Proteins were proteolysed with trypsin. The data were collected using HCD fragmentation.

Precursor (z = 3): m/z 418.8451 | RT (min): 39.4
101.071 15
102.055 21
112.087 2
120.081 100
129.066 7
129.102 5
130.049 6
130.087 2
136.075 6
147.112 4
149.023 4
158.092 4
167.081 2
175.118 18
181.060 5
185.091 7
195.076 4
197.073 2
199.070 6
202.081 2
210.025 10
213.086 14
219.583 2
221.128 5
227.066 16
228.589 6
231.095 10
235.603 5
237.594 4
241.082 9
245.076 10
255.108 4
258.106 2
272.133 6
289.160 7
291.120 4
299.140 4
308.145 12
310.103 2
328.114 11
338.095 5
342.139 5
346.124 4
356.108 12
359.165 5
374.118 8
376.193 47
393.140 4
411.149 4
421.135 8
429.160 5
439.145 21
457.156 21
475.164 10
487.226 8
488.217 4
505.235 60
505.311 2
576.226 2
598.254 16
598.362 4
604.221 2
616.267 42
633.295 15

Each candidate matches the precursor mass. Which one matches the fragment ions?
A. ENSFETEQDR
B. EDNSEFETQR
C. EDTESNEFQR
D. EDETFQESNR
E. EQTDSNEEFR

D: EDETFQESNR.

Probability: 99%
Marked peaks:
101.071  imm Q
102.055  a1
112.087  imm R-NH3
120.081  imm F
158.092  y1-NH3
175.118  y1
202.081  SN internal
213.086  ET-H2O internal
227.066  b2-H2O
231.095  ET internal
245.076  b2
258.106  QE internal
272.133  y2-NH3
289.160  y2
308.145  y5-H2O^2+
346.124  a3
356.108  b3-H2O
359.165  y3-NH3
374.118  b3
376.193  y3
457.156  b4-H2O
475.164  b4
487.226  y4-H2O
505.235  y4
604.221  b5-H2O
616.267  y5-NH3
633.295  y5